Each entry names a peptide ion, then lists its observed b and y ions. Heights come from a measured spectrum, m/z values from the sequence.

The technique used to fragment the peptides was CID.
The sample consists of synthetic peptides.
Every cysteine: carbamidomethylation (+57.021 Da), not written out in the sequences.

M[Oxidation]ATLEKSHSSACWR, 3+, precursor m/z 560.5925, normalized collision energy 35
731.349|1.000 [y12²⁺]
766.330|0.452 [y6]
680.825|0.387 [y11²⁺]
624.283|0.242 [y10²⁺]
679.298|0.226 [y5]
219.080|0.177 [b2]
457.724|0.145 [b8²⁺]
521.229|0.129 [y3]
544.756|0.113 [b10²⁺]
592.266|0.113 [y4]
452.198|0.081 [y7²⁺]
495.714|0.081 [y8²⁺]
501.240|0.065 [b9²⁺]
261.118|0.048 [y3²⁺]
320.127|0.048 [b3]
383.669|0.048 [y6²⁺]
433.212|0.032 [b4]
690.349|0.032 [b6]
777.381|0.032 [b7]
903.389|0.032 [y7]
990.421|0.032 [y8]
175.119|0.016 [y1]
361.198|0.016 [y2]
389.194|0.016 [b7²⁺]
580.274|0.016 [b11²⁺]
660.290|0.016 [b12²⁺]
753.329|0.016 [b13²⁺]

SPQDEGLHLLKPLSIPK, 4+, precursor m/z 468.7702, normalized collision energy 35
557.220|1.000 [b5]
520.643|0.667 [y14³⁺]
439.238|0.359 [b12³⁺]
563.330|0.333 [y15³⁺]
444.282|0.308 [y4]
595.680|0.308 [y16³⁺]
327.713|0.231 [y6²⁺]
476.933|0.231 [b13³⁺]
504.844|0.231 [y9²⁺]
382.585|0.179 [y10³⁺]
482.301|0.154 [y13³⁺]
573.374|0.154 [y10²⁺]
654.419|0.154 [y6]
658.427|0.154 [y12²⁺]
185.092|0.128 [b2]
244.166|0.128 [y2]
428.178|0.128 [b4]
432.696|0.128 [b8²⁺]
448.302|0.128 [y8²⁺]
722.948|0.077 [y13²⁺]
391.760|0.051 [y7²⁺]
489.238|0.051 [b9²⁺]
543.638|0.051 [b15³⁺]
575.989|0.051 [b16³⁺]
609.828|0.051 [b11²⁺]
780.461|0.051 [y14²⁺]
505.944|0.026 [b14³⁺]
714.896|0.026 [b13²⁺]
814.954|0.026 [b15²⁺]

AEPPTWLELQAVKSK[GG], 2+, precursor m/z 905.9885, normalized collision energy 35
805.949|1.000 [y13²⁺]
476.283|0.040 [y3]
887.531|0.040 [y7]
1335.694|0.030 [b12]
348.188|0.020 [y2]
646.388|0.020 [y5]
1016.573|0.020 [y8]
1129.658|0.020 [y9]
1165.589|0.020 [b10]
575.351|0.010 [y4]
682.320|0.010 [b6]
757.422|0.010 [y12²⁺]
774.447|0.010 [y6]
795.404|0.010 [b7]
924.446|0.010 [b8]
1037.530|0.010 [b9]
1236.626|0.010 [b11]

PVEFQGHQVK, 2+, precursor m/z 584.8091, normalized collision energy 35
972.490|1.000 [y8]
843.447|0.761 [y7]
568.320|0.747 [y5]
1022.505|0.535 [b9]
486.749|0.493 [y8²⁺]
462.222|0.437 [b8²⁺]
795.378|0.394 [b7]
511.299|0.324 [y4]
923.437|0.324 [b8]
326.171|0.310 [b3]
696.379|0.310 [y6]
473.239|0.268 [b4]
536.283|0.253 [y9²⁺]
197.128|0.197 [b2]
374.240|0.169 [y3]
601.298|0.127 [b5]
1071.558|0.127 [y9]
422.227|0.099 [y7²⁺]
658.320|0.085 [b6]
246.181|0.070 [y2]
398.193|0.042 [b7²⁺]

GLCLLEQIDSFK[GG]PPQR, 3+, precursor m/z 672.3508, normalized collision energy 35
497.283|1.000 [y4]
759.885|0.580 [b12²⁺]
842.954|0.570 [y13²⁺]
729.870|0.440 [y11²⁺]
786.412|0.370 [y12²⁺]
487.264|0.270 [y7²⁺]
922.970|0.230 [y14²⁺]
444.228|0.190 [b4]
544.778|0.180 [y8²⁺]
557.312|0.180 [b5]
601.320|0.140 [y9²⁺]
331.143|0.120 [b3]
370.214|0.120 [y5²⁺]
927.497|0.110 [b8]
1042.524|0.100 [b9]
249.145|0.090 [y4²⁺]
686.354|0.070 [b6]
739.421|0.060 [y5]
400.230|0.050 [y3]
814.413|0.050 [b7]
665.349|0.040 [y10²⁺]
1276.624|0.040 [b11]
1129.556|0.030 [b10]
1518.762|0.030 [b12]
303.178|0.020 [y2]
886.489|0.020 [y6]
973.521|0.020 [y7]
808.411|0.010 [b13²⁺]
920.967|0.010 [b15²⁺]
1088.548|0.010 [y8]

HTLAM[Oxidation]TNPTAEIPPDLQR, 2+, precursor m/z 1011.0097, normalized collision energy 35
725.394|1.000 [y6]
1296.625|0.680 [b12]
726.378|0.300 [y13²⁺]
1236.658|0.250 [y11]
838.478|0.200 [y7]
785.361|0.110 [b7]
967.521|0.110 [y8]
416.262|0.090 [y3]
1183.541|0.090 [b11]
891.956|0.060 [y16²⁺]
983.461|0.060 [b9]
1038.558|0.060 [y9]
1350.701|0.060 [y12]
1605.758|0.060 [b15]
628.341|0.050 [y5]
1054.499|0.050 [b10]
1451.749|0.050 [y13]
531.289|0.030 [y4]
570.270|0.030 [b5]
1393.678|0.030 [b13]
1669.821|0.030 [y15]
1782.906|0.030 [y16]
423.235|0.020 [b4]
671.318|0.020 [b6]
882.414|0.020 [b8]
1139.605|0.020 [y10]
1598.784|0.020 [y14]
1718.842|0.020 [b16]
1846.900|0.020 [b17]
352.198|0.010 [b3]
803.383|0.010 [b15²⁺]
835.414|0.010 [y15²⁺]
859.925|0.010 [b16²⁺]
942.480|0.010 [y17²⁺]
1490.731|0.010 [b14]

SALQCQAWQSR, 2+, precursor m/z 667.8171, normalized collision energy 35
588.783|1.000 [y9²⁺]
935.415|0.990 [y7]
576.289|0.800 [y4]
390.210|0.670 [y3]
647.326|0.500 [y5]
1073.483|0.430 [b9]
759.345|0.400 [b7]
945.425|0.400 [b8]
532.241|0.360 [y8²⁺]
262.151|0.350 [y2]
775.385|0.340 [y6]
1063.474|0.260 [y8]
400.219|0.150 [b4]
560.250|0.130 [b5]
688.308|0.120 [b6]
272.160|0.110 [b3]
1160.515|0.100 [b10]
624.301|0.050 [y10²⁺]
1176.558|0.040 [y9]
468.211|0.010 [y7²⁺]

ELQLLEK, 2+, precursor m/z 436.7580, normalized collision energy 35
276.155|1.000 [y2]
502.324|0.912 [y4]
389.239|0.853 [y3]
315.695|0.206 [y5²⁺]
630.382|0.206 [y5]
147.113|0.118 [y1]
371.193|0.059 [b3]
484.277|0.059 [b4]
243.134|0.029 [b2]

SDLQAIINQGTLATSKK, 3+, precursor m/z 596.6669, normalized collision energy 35
672.896|1.000 [y13²⁺]
637.377|0.410 [y12²⁺]
793.467|0.330 [y15²⁺]
736.925|0.310 [y14²⁺]
580.835|0.240 [y11²⁺]
524.293|0.090 [y10²⁺]
515.246|0.080 [b5]
628.330|0.070 [b6]
316.150|0.060 [b3]
444.209|0.060 [b4]
203.066|0.020 [b2]
741.414|0.020 [b7]
850.981|0.020 [y16²⁺]
463.287|0.010 [y4]
534.325|0.010 [y5]